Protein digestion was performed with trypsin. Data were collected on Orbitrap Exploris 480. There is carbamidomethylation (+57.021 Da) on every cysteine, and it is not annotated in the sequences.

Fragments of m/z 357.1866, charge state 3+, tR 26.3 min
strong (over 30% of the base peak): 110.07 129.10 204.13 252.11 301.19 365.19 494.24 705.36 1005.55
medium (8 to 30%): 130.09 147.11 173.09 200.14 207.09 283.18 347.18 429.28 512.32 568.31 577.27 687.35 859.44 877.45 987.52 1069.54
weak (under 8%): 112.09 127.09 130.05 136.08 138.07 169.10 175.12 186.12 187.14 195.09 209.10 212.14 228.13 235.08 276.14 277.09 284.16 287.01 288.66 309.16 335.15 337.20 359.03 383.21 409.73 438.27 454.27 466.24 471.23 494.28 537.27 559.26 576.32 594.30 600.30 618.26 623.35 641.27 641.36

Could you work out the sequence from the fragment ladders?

Precursor at m/z 357.1866 and 3+, hence neutral mass 1068.538 Da.

y ladder (C-terminus first), start = water + proton (19.018):
y1 147.11: +128.09 = K
y2 204.13: +57.02 = G
y3 301.19: +97.06 = P
y4 429.28: +128.09 = K
y5 576.32: +147.04 = M(+15.99)
y6 705.36: +129.04 = E
Gap from the last y ion to MH+: 364.19 = an unread stretch

b series, reading in from the N-terminus, initial value a proton (1.007):
b2 252.11: +251.10 = maybe H + N; order not shown
b3 365.19: +113.08 = L/I
b4 494.24: +129.05 = E
b5 641.27: +147.03 = M(+15.99)

Sequence with mass gaps: [gap 251.10]LEM[Oxidation]KPGK. I and L are not distinguished.

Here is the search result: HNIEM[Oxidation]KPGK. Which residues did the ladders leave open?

251.10 = HN (calculated 251.102)
The peptide's calculated mass is 1068.539 Da.

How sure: 99%
Identified fragments:
147.11  y(1)
204.13  y(2)
301.19  y(3)
429.28  y(4)
576.32  y(5)
288.66  y(5)++
705.36  y(6)
409.73  y(7)++
252.11  b(2)
365.19  b(3)
494.24  b(4)
641.27  b(5)
129.10  y(1)-H2O
130.09  y(1)-NH3
186.12  y(2)-H2O
283.18  y(3)-H2O
284.16  y(3)-NH3
512.32  y(5)-CH4SO
641.36  y(6)-CH4SO
687.35  y(6)-H2O
235.08  b(2)-NH3
347.18  b(3)-H2O
577.27  b(5)-CH4SO
859.44  b(8)-CH4SO
337.20  a(3)
466.24  a(4)
200.14  internal NI-CO
228.13  internal NI
276.14  internal M[Oxidation]K
277.09  internal EM[Oxidation]
110.07  immonium H